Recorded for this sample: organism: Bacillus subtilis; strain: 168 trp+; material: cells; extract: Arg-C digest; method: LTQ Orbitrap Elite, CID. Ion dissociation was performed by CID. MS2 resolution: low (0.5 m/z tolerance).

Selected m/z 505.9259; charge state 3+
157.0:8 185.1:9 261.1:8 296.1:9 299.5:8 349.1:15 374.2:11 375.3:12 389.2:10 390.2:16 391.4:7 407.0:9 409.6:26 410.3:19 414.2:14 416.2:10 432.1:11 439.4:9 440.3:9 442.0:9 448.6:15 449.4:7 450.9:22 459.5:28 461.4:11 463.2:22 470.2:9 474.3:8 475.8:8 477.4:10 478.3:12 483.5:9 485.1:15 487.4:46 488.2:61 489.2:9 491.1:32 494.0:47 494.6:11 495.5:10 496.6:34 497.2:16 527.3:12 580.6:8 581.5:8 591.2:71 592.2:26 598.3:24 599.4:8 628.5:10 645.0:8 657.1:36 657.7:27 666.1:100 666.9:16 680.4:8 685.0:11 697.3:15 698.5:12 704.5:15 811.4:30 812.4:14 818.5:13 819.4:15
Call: AIDNLAVN[Deamidated]LSNENK (confidence 98%)
Modified residues: deamidation on N8
Chemical formula: C63H106N18O25
Monoisotopic mass: 1514.7577 Da
Matched intensity: 36%
Bond coverage: 9 of 13
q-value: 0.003
What each peak is:
157.0 8 a2
185.1 9 b2
261.1 8 y2
296.1 9 n/a
299.5 8 n/a
349.1 15 b7^2+
374.2 11 n/a
375.3 12 n/a
389.2 10 n/a
390.2 16 y3
391.4 7 n/a
407.0 9 n/a
409.6 26 n/a
410.3 19 y7^2+
414.2 14 b4
416.2 10 n/a
432.1 11 n/a
439.4 9 n/a
440.3 9 n/a
442.0 9 n/a
448.6 15 n/a
449.4 7 n/a
450.9 22 n/a
459.5 28 n/a
461.4 11 n/a
463.2 22 b9^2+
470.2 9 n/a
474.3 8 n/a
475.8 8 n/a
477.4 10 n/a
478.3 12 n/a
483.5 9 n/a
485.1 15 n/a
487.4 46 n/a
488.2 61 n/a
489.2 9 n/a
491.1 32 n/a
494.0 47 n/a
494.6 11 n/a
495.5 10 n/a
496.6 34 n/a
497.2 16 n/a
527.3 12 b5
580.6 8 n/a
581.5 8 n/a
591.2 71 y5
592.2 26 y5 isotope
598.3 24 b6
599.4 8 b6 isotope
628.5 10 b12^2+
645.0 8 n/a
657.1 36 n/a
657.7 27 n/a
666.1 100 y12^2+
666.9 16 n/a
680.4 8 b7-NH3
685.0 11 n/a
697.3 15 b7
698.5 12 n/a
704.5 15 y6
811.4 30 n/a
812.4 14 n/a
818.5 13 n/a
819.4 15 y7